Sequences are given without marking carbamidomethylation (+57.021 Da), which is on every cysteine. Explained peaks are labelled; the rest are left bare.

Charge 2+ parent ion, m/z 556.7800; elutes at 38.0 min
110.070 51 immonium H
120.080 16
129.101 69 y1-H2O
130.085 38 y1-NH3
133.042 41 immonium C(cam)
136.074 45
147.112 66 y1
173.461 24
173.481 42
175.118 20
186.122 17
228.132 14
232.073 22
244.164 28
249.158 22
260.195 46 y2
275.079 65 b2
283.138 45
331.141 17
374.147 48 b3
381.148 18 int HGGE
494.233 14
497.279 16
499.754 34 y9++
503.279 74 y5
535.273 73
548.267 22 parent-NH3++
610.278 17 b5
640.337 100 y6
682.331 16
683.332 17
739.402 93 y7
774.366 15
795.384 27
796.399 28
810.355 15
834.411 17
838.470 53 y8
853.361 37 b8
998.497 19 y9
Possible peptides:
- [+43.0058]-ACVVHGGELK, 0.90
PTMs: carbamylation on the N-terminus
Precursor mass error: +0.9 ppm
Bond coverage: 7 of 9
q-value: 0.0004
Order not fixed by the main ion series: G6-E8

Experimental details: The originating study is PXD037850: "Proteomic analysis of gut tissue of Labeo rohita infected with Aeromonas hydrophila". This one is from Labeo rohita. Recorded for this sample: material: intestine tissue; treatment: vehicle (PBS injection); time: 48 hours post infection. The sample was digested using trypsin. Data were collected with HCD fragmentation on Orbitrap Fusion.